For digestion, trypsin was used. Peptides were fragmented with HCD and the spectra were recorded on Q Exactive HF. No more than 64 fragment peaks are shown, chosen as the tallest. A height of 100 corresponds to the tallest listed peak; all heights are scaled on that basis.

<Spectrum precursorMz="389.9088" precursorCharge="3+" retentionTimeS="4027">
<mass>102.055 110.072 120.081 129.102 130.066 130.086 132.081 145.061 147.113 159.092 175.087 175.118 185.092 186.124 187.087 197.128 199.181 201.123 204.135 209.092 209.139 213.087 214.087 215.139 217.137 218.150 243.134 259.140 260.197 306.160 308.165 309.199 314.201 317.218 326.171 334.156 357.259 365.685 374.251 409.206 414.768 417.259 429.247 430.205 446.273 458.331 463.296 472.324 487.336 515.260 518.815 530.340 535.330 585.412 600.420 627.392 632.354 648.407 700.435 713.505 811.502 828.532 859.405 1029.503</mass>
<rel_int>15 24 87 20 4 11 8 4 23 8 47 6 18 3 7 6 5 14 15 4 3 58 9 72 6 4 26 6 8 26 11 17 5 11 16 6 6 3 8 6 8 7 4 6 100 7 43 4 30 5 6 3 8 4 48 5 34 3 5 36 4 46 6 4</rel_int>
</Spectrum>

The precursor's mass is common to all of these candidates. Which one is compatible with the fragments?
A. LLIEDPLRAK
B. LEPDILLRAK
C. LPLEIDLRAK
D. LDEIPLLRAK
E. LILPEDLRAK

The peptide is LEPDILLRAK (B). The number of matched b and y ions is 4 for A, 11 for B, 4 for C, 5 for D and 4 for E.

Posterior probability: 0.99
Labelled peaks: [(147.113, "y1+"), (218.150, "y2+"), (374.251, "y3+"), (487.336, "y4+"), (600.420, "y5+"), (713.505, "y6+"), (357.259, "y6++"), (828.532, "y7+"), (414.768, "y7++"), (463.296, "y8++"), (309.199, "y8+++"), (243.134, "b2+"), (129.102, "y1-H2O+"), (130.086, "y1-NH3+"), (201.123, "y2-NH3+"), (811.502, "y7-NH3+"), (518.815, "y9-H2O++"), (215.139, "a2+"), (326.171, "int PDI"), (102.055, "immonium E")]